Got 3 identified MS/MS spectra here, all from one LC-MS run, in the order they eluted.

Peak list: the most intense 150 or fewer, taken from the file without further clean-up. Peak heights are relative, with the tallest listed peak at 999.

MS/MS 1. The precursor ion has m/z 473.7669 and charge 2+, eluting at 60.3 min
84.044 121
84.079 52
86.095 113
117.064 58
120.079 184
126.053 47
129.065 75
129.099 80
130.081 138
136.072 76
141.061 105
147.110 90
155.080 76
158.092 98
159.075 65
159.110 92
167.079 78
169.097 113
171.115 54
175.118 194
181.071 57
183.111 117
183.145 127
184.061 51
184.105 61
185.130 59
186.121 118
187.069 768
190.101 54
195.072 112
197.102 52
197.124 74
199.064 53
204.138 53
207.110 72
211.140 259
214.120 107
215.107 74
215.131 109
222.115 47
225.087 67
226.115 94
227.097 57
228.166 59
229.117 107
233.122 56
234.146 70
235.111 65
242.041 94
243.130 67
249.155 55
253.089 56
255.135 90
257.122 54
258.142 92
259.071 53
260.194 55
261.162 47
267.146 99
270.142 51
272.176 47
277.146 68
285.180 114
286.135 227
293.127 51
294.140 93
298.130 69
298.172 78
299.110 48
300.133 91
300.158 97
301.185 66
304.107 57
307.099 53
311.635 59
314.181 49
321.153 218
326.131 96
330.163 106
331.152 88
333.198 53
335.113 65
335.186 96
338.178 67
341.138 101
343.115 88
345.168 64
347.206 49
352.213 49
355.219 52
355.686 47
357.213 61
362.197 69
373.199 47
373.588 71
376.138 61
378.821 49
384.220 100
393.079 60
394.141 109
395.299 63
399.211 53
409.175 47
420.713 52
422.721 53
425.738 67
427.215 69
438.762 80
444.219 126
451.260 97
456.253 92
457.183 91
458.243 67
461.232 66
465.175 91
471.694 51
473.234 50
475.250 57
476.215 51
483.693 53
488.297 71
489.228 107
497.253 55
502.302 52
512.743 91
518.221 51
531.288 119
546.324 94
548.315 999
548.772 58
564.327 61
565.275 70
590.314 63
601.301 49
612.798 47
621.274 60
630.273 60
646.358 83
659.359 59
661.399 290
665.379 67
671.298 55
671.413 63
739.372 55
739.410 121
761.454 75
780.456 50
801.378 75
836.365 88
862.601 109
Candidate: GEVLPIYR, 99%
Modified residues: none
Assigned peaks: 84.044: Imm-E-18, 86.095: Imm-L/I, 136.072: Imm-Y, 158.092: y1-17, 159.075: a2, 175.118: y1, 187.069: b2, 258.142: a3, 286.135: b3, 321.153: y2-17, 338.178: y2, 451.260: y3, 531.288: y4-17, 548.315: y4, 661.399: y5

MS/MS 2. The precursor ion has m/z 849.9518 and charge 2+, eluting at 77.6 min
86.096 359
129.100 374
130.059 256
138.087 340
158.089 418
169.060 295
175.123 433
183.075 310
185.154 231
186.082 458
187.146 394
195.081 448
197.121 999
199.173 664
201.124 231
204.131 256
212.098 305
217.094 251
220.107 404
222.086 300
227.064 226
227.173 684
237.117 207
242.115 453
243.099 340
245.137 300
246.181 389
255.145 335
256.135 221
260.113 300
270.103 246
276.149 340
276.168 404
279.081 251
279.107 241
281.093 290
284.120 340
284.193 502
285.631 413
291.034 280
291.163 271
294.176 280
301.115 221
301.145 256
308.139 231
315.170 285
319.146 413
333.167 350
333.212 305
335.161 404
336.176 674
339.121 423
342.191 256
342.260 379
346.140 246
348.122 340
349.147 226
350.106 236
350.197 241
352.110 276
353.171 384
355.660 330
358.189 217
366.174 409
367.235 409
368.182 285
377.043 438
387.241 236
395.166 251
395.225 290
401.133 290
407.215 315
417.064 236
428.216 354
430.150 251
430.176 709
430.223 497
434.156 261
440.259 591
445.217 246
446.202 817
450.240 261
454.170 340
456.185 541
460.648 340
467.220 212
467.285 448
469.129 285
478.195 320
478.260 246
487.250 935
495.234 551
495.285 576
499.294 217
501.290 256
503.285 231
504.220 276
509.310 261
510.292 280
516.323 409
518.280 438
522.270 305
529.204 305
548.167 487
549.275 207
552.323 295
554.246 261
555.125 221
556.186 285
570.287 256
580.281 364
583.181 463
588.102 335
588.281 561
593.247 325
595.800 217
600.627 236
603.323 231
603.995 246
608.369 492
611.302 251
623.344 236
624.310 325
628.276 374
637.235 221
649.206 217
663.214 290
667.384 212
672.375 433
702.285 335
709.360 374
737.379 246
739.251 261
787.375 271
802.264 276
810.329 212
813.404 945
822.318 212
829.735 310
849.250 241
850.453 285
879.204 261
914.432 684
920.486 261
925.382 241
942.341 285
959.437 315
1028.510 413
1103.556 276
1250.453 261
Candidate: ILGM(+15.99)QLITPQTGPEGK, 90%
Modified residues: oxidation on M4
Assigned peaks: 86.096: Imm-L/I, 129.100: y1-18, 204.131: y2, 227.173: b2, 284.193: b3, 315.170: y3-18, 407.215: y8^2+, 430.223: y4, 487.250: y5, 495.285: b5-64, 570.287: y6-18, 608.369: b6-64, 672.375: b6, 813.404: y8

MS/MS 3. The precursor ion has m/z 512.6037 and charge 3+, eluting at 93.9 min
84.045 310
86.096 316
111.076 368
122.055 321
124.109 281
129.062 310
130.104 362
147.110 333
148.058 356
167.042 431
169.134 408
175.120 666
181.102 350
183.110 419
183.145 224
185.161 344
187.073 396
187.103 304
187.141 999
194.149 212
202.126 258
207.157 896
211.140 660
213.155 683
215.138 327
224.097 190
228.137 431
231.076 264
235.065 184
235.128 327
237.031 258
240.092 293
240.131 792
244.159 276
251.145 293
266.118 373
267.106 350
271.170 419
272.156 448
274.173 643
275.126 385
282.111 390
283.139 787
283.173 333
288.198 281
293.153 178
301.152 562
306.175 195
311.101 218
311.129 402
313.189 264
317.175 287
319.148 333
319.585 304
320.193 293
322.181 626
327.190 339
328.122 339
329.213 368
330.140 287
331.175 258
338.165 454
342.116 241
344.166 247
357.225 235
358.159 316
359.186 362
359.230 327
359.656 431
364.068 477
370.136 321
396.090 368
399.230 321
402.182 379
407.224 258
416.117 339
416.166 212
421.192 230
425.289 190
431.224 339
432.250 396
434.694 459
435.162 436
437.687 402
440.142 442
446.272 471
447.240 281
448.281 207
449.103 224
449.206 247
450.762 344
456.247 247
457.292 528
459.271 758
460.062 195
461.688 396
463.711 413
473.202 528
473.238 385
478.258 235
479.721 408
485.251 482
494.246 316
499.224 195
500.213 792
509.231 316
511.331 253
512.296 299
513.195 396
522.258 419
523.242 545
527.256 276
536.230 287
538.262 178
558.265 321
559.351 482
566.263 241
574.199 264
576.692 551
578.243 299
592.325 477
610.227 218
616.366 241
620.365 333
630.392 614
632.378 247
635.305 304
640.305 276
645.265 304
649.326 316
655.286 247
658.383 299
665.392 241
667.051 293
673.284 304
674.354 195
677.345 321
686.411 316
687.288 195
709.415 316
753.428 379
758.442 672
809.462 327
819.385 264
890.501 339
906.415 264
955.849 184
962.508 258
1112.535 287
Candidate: TLM(+15.99)SSIEGAAISAIR, 90%
Modified residues: oxidation on M3
Assigned peaks: 84.045: Imm-E-18, 86.096: Imm-L/I, 175.120: y1, 187.141: a2, 215.138: b2, 271.170: y2-17, 288.198: y2, 344.166: b3-18, 446.272: y4, 449.206: b4, 536.230: b5, 559.351: y5, 630.392: y6, 649.326: b6, 758.442: y8, 906.415: b9

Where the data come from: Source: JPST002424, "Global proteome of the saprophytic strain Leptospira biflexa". The study catalogues the global proteome of the saprophytic spirochete Leptospira biflexa serovar Patoc strain Patoc 1 (Paris). It compares the proteome with that of pathogenic Leptospira interrogans by orthology analysis. The runs are gel sections of SDS-PAGE lanes of L. biflexa protein samples. Leptospira biflexa cell proteins separated by SDS-PAGE; lanes cut into sections, in-gel digested, analysed by LC-MS/MS on a Q Exactive. Experimental condition: organism: Leptospira biflexa; strain: serovar Patoc strain Patoc 1 (Paris); fraction: gel section 5. Digestion: trypsin. Spectra from Q Exactive.